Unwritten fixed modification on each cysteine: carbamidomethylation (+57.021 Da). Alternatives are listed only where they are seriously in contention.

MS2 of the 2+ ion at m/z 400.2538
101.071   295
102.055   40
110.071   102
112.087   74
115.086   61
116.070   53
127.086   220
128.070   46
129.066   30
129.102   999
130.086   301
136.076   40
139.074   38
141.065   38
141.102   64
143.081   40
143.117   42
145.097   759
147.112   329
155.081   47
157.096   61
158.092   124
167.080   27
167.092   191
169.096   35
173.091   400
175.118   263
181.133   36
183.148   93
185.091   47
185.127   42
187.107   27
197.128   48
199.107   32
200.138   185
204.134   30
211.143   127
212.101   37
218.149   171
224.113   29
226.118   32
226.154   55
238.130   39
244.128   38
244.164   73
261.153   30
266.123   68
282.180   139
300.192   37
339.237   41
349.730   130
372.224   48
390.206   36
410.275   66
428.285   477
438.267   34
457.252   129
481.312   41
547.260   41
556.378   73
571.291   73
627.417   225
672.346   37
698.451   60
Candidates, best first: {"TAAKPLAK": "almost certain, 99%"}
Molecular formula: C36H66N10O10; Calculated mass: 798.4963 Da; Mass error: -4.1 ppm; Intensity explained: 65%; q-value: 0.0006; Observed mass: 798.493 Da
Peak labels:
- internal-AA-CO, 115.086
- y1-H2O, 129.102
- y1-NH3, 130.086
- internal-AA, 143.081
- a2, 145.097
- y1, 147.112
- b2-H2O, 155.081
- b2, 173.091
- internal-PL-CO, 183.148
- internal-LA, 185.127
- y2-H2O, 200.138
- internal-PL, 211.143
- y2, 218.149
- b3-H2O, 226.118
- internal-KP, 226.154
- b3, 244.128
- internal-PLA, 282.180
- internal-KPL, 339.237
- y7 2+, 349.730
- b4, 372.224
- y4-H2O, 410.275
- y4, 428.285
- y5, 556.378
- y6, 627.417
- y7, 698.451

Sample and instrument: The digest was prepared with trypsin. Spectra from Q Exactive HF, fragmentation method HCD.